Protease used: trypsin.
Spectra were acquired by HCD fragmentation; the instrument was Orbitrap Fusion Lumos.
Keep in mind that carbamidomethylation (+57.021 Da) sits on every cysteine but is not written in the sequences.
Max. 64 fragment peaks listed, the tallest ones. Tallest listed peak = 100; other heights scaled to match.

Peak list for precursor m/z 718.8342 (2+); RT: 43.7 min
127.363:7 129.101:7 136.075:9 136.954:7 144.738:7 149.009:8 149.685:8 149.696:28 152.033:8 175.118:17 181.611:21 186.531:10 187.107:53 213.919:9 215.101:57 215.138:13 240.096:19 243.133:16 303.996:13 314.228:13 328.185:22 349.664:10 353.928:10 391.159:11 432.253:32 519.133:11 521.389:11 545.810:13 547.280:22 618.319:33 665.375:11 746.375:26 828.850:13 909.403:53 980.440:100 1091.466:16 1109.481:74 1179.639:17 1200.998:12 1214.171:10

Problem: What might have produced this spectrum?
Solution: DVLEAM(+31.99)QADSGIR
Match probability: 90%

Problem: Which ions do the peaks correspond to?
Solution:
- y1, 175.118
- a2, 187.107
- b2, 215.101
- int LE-CO, 215.138
- int LE, 243.133
- b3, 328.185
- y4, 432.253
- y5, 547.280
- y6, 618.319
- y7, 746.375
- y8, 909.403
- y9, 980.440
- y10-H2O, 1091.466
- y10, 1109.481

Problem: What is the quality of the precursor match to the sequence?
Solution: theoretical_mz=718.8379; error=-5.2 ppm.

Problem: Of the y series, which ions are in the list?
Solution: y1, y4, y5, y6, y7, y8, y9 and y10.